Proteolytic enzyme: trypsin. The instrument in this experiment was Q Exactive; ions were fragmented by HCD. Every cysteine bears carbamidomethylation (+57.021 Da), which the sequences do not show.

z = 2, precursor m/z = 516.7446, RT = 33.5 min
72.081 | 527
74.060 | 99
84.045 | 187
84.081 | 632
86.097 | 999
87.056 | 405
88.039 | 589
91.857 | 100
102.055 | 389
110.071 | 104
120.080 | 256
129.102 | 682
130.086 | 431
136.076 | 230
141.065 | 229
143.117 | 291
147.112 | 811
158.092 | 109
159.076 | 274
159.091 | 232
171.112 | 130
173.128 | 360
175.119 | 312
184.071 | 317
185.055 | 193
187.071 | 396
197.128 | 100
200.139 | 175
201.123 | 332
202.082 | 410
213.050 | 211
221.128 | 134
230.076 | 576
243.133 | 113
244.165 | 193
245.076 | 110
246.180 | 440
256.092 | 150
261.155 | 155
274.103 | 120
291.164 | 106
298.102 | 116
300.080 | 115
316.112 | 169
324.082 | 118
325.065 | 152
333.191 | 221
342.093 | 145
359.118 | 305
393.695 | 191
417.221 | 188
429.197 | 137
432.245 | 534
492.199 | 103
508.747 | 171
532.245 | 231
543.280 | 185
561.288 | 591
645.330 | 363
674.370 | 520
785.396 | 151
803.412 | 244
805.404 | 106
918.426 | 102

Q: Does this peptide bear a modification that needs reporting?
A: No modification to report.

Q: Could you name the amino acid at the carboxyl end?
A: Lysine, symbol K.

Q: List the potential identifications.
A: NDELEGEVK
Confidence in the match: confident
Next best: none close

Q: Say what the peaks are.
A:
147.112: y(1)
246.180: y(2)
432.245: y(4)
561.288: y(5)
674.370: y(6)
803.412: y(7)
230.076: b(2)
359.118: b(3)
129.102: y(1)-H2O
130.086: y(1)-NH3
543.280: y(5)-H2O
785.396: y(7)-H2O
393.695: y(7)-NH3(2+)
213.050: b(2)-NH3
342.093: b(3)-NH3
87.056: a(1)
202.082: a(2)
243.133: int(EL)
245.076: int(DE)
298.102: int(EGE-H2O)
316.112: int(EGE)
429.197: int(ELEG)
72.081: V immonium
84.045: E-H2O immonium
84.081: K-NH3 immonium
86.097: L/I immonium
88.039: D immonium
102.055: E immonium
Probable second peptide in the scan: GESLIDNQR [z=2] - y(1) 175.119, b(2) 187.071, b(3) 274.103, y(3) 417.221, y(4) 532.245, y(5) 645.330